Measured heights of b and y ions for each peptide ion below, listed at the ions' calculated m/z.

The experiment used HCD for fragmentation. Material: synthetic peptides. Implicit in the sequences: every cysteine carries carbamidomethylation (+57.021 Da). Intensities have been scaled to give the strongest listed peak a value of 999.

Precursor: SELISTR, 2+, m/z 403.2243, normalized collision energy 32
	[175.119,140] y1
	[217.082,829] b2
	[276.167,50] y2
	[330.166,110] b3
	[363.199,699] y3
	[476.283,749] y4
	[589.367,999] y5
	[718.409,30] y6

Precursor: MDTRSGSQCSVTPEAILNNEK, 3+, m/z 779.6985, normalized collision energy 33
	[147.113,171] y1
	[247.075,114] b2
	[390.198,143] y3
	[432.187,143] b8++
	[504.241,371] y4
	[514.275,400] y9++
	[591.255,86] b5
	[617.325,485] y5
	[655.777,86] b12++
	[730.409,200] y6
	[735.309,86] b7
	[801.446,428] y7
	[863.368,285] b8
	[930.489,285] y8
	[1027.542,999] y9
	[1110.430,200] b10
	[1128.589,285] y10
	[1209.499,143] b11
	[1310.546,200] b12

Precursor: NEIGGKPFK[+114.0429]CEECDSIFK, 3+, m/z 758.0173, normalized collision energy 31
	[147.113,110] y1
	[244.093,949] b2
	[294.181,310] y2
	[357.177,210] b3
	[407.265,40] y3
	[414.198,20] b4
	[494.297,170] y4
	[594.239,20] y9++
	[599.315,10] b6
	[609.324,40] y5
	[715.308,70] y10++
	[752.348,40] b12++
	[769.355,120] y6
	[788.842,40] y11++
	[837.369,569] y12++
	[898.398,130] y7
	[901.416,110] y13++
	[929.927,170] y14++
	[958.438,999] y15++
	[1014.979,649] y16++
	[1027.440,120] y8
	[1079.501,20] y17++
	[1187.471,180] y9
	[1429.609,40] y10
	[1673.730,130] y12

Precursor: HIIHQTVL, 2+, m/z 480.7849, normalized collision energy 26
	[132.102,40] y1
	[231.170,100] y2
	[251.150,120] b2
	[315.180,260] b5++
	[332.218,10] y3
	[364.234,40] b3
	[365.703,999] b6++
	[415.238,330] b7++
	[460.277,20] y4
	[501.293,120] b4
	[597.336,30] y5
	[629.352,80] b5
	[710.420,50] y6
	[730.399,90] b6
	[823.504,20] y7
	[829.468,20] b7

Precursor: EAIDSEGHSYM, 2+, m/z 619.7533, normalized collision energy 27
	[150.058,250] y1
	[201.087,410] b2
	[313.122,50] y2
	[314.171,50] b3
	[429.198,30] b4
	[463.171,20] y8++
	[463.696,20] b9++
	[519.714,110] y9++
	[537.213,60] y4
	[594.234,190] y5
	[723.277,160] y6
	[810.309,440] y7
	[839.353,20] b8
	[925.336,999] y8
	[1038.420,330] y9
	[1089.448,50] b10
	[1109.457,40] y10

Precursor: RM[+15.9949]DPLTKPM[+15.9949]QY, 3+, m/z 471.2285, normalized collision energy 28
	[182.081,250] y1
	[210.089,60] b3++
	[258.615,130] b4++
	[304.144,30] b2
	[310.140,40] y2
	[315.157,20] b5++
	[365.681,30] b6++
	[419.171,899] b3
	[478.255,10] b8++
	[497.257,20] y8++
	[516.224,999] b4
	[551.773,110] b9++
	[554.228,240] y4
	[615.802,90] b10++
	[629.308,150] b5
	[682.323,50] y5
	[730.355,70] b6
	[783.371,270] y6
	[858.450,10] b7

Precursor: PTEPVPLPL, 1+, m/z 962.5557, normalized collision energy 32
	[199.108,80] b2
	[229.155,999] y2
	[328.150,450] b3
	[342.239,30] y3
	[425.203,300] b4
	[439.292,280] y4
	[524.271,480] b5
	[538.360,10] y5
	[621.324,60] b6
	[635.413,110] y6
	[734.408,210] b7
	[764.455,20] y7
	[831.461,10] b8

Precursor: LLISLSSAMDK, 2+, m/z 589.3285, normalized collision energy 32
	[147.113,80] y1
	[227.175,999] b2
	[262.140,100] y2
	[340.259,50] b3
	[393.180,120] y3
	[427.292,50] b4
	[464.217,80] y4
	[476.244,30] y9++
	[551.249,120] y5
	[638.281,370] y6
	[751.365,260] y7
	[838.398,949] y8
	[951.482,879] y9
	[1064.566,150] y10

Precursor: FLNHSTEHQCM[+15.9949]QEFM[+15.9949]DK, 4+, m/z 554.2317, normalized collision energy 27
	[147.113,50] y1
	[256.634,30] b4++
	[261.160,100] b2
	[262.140,130] y2
	[278.625,50] y4++
	[300.150,20] b5++
	[365.505,10] b9+++
	[375.203,10] b3
	[409.175,170] y3
	[418.849,170] b10+++
	[467.861,100] b11+++
	[480.694,10] y7++
	[483.725,70] b8++
	[510.547,50] b12+++
	[512.262,30] b4
	[547.754,120] b9++
	[553.561,70] b13+++
	[556.244,999] y4
	[624.738,20] y9++
	[627.770,549] b10++
	[651.922,210] y15+++
	[685.286,400] y5
	[689.617,190] y16+++
	[693.268,40] y10++
	[701.287,529] b11++
	[757.789,20] y11++
	[765.317,340] b12++
	[808.313,20] y12++
	[813.345,100] y6
	[829.384,30] b7
	[829.838,90] b13++
	[851.829,40] y13++
	[903.372,20] b14++
	[966.443,20] b8
	[1094.501,10] b9

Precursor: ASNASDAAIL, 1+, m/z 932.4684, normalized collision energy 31
	[273.119,589] b3
	[344.156,529] b4
	[546.215,350] b6
	[617.253,689] b7
	[688.290,999] b8

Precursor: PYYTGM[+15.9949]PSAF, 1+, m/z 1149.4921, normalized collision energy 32
	[166.086,60] y1
	[237.123,96] y2
	[261.123,590] b2
	[324.155,48] y3
	[421.208,999] y4
	[424.187,409] b3
	[525.234,229] b4
	[568.244,156] y5
	[582.256,373] b5
	[729.291,470] b6
	[889.376,72] y8
	[913.376,48] b8
	[984.413,60] b9

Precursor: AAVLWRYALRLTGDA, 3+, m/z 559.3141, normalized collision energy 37
	[143.081,300] b2
	[205.082,70] y2
	[242.150,170] b3
	[262.103,20] y3
	[363.151,20] y4
	[568.315,80] y10++
	[600.854,20] b10++
	[632.336,40] y6
	[657.396,30] b11++
	[661.354,529] y11++
	[717.896,999] y12++
	[736.430,20] b13++
	[745.420,100] y7
	[767.430,969] y13++
	[793.944,150] b14++
	[802.949,340] y14++
	[816.457,60] y8
	[979.521,140] y9

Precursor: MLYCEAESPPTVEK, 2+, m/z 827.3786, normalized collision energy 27
	[147.113,60] y1
	[245.132,470] b2
	[276.155,130] y2
	[375.224,80] y3
	[408.195,190] b3
	[476.271,20] y4
	[568.226,70] b4
	[573.324,100] y5
	[623.785,110] y11++
	[670.377,999] y6
	[697.268,70] b5
	[705.316,190] y12++
	[757.409,589] y7
	[761.858,20] y13++
	[768.305,80] b6
	[886.452,350] y8
	[897.348,60] b7
	[957.489,500] y9
	[984.380,70] b8
	[1086.531,420] y10
	[1246.562,380] y11
	[1378.602,20] b12
	[1409.625,240] y12